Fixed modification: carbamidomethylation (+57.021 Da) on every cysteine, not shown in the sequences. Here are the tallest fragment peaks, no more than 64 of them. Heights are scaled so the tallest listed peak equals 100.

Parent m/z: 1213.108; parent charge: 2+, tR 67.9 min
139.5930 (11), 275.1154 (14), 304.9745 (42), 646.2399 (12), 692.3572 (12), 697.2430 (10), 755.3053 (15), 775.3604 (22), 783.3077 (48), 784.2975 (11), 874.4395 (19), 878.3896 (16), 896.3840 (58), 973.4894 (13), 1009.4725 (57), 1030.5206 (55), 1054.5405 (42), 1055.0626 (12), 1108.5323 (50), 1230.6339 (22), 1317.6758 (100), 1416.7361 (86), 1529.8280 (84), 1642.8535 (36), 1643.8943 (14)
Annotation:
- y7, 775.3604
- y8, 874.4395
- y9, 973.4894
- y10, 1030.5206
- y12, 1230.6339
- y13, 1317.6758
- y14, 1416.7361
- y15, 1529.8280
- y20 2+, 1054.5405
- b6, 646.2399
- b7, 783.3077
- b8, 896.3840
- b9, 1009.4725
- b10, 1108.5323
- b8-H2O, 878.3896
- a7, 755.3053
Putative peptide: STEPCAHLLVSSIGVVGTAEQNR (confident)
Formula: C101H169N31O36S
Precursor neutral mass: 2424.201 Da
Order not fixed by the main ion series: S1-E3, P4-A6, S12-I13, G17-R23

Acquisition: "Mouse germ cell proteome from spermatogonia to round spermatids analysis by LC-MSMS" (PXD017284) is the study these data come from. The biological material was derived from Mus musculus. Recorded for this sample: material: male germ cells; fraction: fraction 3. For digestion, trypsin was used. Fragmentation was carried out by HCD, with Q Exactive HF as the instrument.